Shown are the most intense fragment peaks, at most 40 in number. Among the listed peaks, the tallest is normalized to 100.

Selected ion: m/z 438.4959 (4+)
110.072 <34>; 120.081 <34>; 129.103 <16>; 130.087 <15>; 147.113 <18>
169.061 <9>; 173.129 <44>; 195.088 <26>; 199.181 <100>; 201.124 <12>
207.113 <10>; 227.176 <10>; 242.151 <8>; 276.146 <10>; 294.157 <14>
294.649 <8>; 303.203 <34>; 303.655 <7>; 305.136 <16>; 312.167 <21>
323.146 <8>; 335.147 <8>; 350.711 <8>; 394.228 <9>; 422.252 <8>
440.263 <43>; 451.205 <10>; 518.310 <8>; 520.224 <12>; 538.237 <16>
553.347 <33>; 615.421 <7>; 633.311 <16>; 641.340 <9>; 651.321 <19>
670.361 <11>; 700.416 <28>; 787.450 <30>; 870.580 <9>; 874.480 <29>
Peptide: LIGQHGASLSSFLHGVK
Match confidence: confident
Alternatives: none in contention
Precursor error: +1.1 ppm
Share of listed intensity explained: 73%
Bonds covered: 9 of 16
Protein's organism: Homo sapiens
Precursor neutral mass: 1749.954 Da
Ion assignments:
199.181: a2
173.129: int SL-CO
440.263: y4
110.072: imm H
303.203: y3
120.081: imm F
553.347: y5
787.450: y7
874.480: y8
700.416: y6
195.088: int HG
147.113: y1
129.103: y1-H2O
130.087: y1-NH3
294.157: int HGV
201.124: int SL
670.361: y13++
227.176: b2
394.228: y7++
350.711: y6++
422.252: y4-H2O
323.146: int GQH

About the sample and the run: The sample comes from Homo sapiens. Fragmented using HCD.